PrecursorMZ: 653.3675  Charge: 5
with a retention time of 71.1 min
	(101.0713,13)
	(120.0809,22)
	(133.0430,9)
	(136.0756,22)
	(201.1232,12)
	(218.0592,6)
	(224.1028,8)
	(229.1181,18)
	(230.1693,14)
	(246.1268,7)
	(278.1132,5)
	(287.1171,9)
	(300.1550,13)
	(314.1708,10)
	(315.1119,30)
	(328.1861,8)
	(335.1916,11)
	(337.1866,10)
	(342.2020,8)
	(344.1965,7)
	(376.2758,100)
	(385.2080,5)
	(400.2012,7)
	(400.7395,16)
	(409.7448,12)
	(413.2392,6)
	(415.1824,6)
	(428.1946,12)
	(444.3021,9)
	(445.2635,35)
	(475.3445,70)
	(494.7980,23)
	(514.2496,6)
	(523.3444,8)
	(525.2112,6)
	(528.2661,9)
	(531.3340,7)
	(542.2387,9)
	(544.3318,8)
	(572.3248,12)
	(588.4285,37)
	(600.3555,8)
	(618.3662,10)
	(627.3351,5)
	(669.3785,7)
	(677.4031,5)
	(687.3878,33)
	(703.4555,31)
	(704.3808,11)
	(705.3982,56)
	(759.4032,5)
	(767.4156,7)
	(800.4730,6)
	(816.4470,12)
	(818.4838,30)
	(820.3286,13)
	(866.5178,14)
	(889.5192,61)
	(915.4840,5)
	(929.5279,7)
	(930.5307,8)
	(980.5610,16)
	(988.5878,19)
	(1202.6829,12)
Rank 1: (+229.16)-TISSSLAVVDLIDAIQPGC(+57.02)INYDLVK(+229.16)
Probability: 0.99
Elemental formula: C140[13C]8H246N32[15N]2O45S; Matched intensity: 72%; Bond coverage: 15 of 25; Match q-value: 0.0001; Protein match: Plastin-3 (PLS3, P13797); Protein positions: 548-573; Order not shown by the fragments: T1-I2, V9-D10, L11-Q16, P17-I20
Interpreted peaks:
mz,ion
101.0713,immonium Q
133.0430,immonium C(cam)
136.0756,immonium Y
201.1232,internal IS
218.0592,internal GC(+57.02)
229.1181,internal DL
230.1693,intact tag
278.1132,internal NY
300.1550,internal IDA
314.1708,internal VVD
315.1119,internal PGC(+57.02)
328.1861,internal VDL
342.2020,internal DLI
376.2758,y1
385.2080,internal AVVD
413.2392,internal LIDA
428.1946,internal PGC(+57.02)I
444.3021,b2
475.3445,y2
531.3340,b3
542.2387,internal PGC(+57.02)IN
588.4285,y3
600.3555,b4-H2O
618.3662,b4
677.4031,a5
687.3878,b5-H2O
703.4555,y4
704.3808,y10^2
705.3982,b5
759.4032,y11-H2O^2
800.4730,b6-H2O
818.4838,b6
866.5178,y5
889.5192,b7
980.5610,y6
988.5878,b8
1202.6829,b10
Likely also present: (+229.16)-NLDPFLLFDEFK(+229.16) [z=3] - y2 523.3444, b3 572.3248, b4 669.3785, y4 767.4156, b5 816.4470, b6 929.5279

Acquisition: The sample was obtained from Homo sapiens. Experimental condition: strain: A549; material: cells; time: 3 days after transfection; medium: DMEM with 10% fetal calf serum; mixed conditions: siControl and siKMT9alpha knock-down, 4 replicates each. Peptides were generated by digestion with trypsin. The mass spectrometer used was Q Exactive, with HCD as the fragmentation method.